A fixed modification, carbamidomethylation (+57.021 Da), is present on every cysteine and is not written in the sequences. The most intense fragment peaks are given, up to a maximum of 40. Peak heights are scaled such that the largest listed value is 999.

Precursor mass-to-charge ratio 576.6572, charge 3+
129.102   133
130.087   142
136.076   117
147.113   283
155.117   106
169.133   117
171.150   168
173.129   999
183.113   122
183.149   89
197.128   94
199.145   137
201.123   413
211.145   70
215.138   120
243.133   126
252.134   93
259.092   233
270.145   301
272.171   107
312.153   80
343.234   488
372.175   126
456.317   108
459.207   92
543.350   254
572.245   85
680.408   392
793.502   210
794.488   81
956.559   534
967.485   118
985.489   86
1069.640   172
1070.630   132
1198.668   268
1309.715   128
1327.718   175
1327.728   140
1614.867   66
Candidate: ISSIEEIYLHSLPVK, 99%
PTMs: none; Monoisotopic mass: 1726.9505 Da; Intensity explained: 79%; Taxon: Verticillium dahliae; Measured neutral mass: 1726.950 Da
Fragment matches:
  147.113 y1
  343.234 y3
  456.317 y4
  543.350 y5
  680.408 y6
  793.502 y7
  956.559 y8
  1069.640 y9
  1327.728 y11
  1614.867 y14
  201.123 b2
  129.102 y1-H2O
  130.087 y1-NH3
  1309.715 y11-H2O
  183.113 b2-H2O
  270.145 b3-H2O
  173.129 a2
  169.133 PV-CO internal
  183.149 LP-CO internal
  197.128 PV internal
  211.145 LP internal
  215.138 IE-CO internal
  243.133 IE internal
  259.092 EE internal
  372.175 IEE internal
  459.207 SIEE internal
  136.076 imm(Y)

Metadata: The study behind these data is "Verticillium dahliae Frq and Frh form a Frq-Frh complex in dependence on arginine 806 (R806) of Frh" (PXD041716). Biological source: Verticillium dahliae JR2. Sample conditions: strain: JR2; material: mycelium; medium: simulated xylem medium; time: 2 days; extract: GFP pull-down eluate. Proteins were cut into peptides with trypsin. Data were collected on Q Exactive HF. These are deconvoluted peaks, so an ion of higher charge, the precursor included, can appear at its 1+ m/z.